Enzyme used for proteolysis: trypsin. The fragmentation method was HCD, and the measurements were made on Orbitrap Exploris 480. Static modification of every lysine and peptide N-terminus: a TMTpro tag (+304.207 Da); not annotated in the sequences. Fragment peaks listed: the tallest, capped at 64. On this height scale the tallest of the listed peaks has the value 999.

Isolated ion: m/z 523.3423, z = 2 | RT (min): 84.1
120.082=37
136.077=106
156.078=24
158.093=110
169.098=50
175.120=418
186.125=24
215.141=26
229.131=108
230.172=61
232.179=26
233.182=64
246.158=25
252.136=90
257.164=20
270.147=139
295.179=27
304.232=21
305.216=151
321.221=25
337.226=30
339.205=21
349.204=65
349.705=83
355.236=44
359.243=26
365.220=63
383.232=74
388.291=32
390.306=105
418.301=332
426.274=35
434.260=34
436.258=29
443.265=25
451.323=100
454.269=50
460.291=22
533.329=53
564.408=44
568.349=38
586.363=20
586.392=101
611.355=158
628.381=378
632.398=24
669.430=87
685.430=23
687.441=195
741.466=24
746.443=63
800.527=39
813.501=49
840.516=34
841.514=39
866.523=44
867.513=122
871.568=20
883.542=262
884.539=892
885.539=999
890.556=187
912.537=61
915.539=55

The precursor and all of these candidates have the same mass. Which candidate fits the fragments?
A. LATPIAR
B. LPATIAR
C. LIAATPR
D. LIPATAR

Candidate B: LPATIAR.

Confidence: very high, 98%
What each peak is: y1 = 175.120, y2 = 246.158, y3 = 359.243, y4 = 460.291, y6 = 628.381, b1 = 418.301, b3 = 586.392, b4 = 687.441, b5 = 800.527, b6 = 871.568, y1-NH3 = 158.093, y2-NH3 = 229.131, y4-NH3 = 443.265, y5-H2O^2+ = 257.164, y6-NH3 = 611.355, b4-H2O = 669.430, a1 = 390.306, int(PAT-H2O) = 252.136, int(PAT) = 270.147, int(PATI) = 383.232, int(PATIA) = 454.269, intact tag = 305.216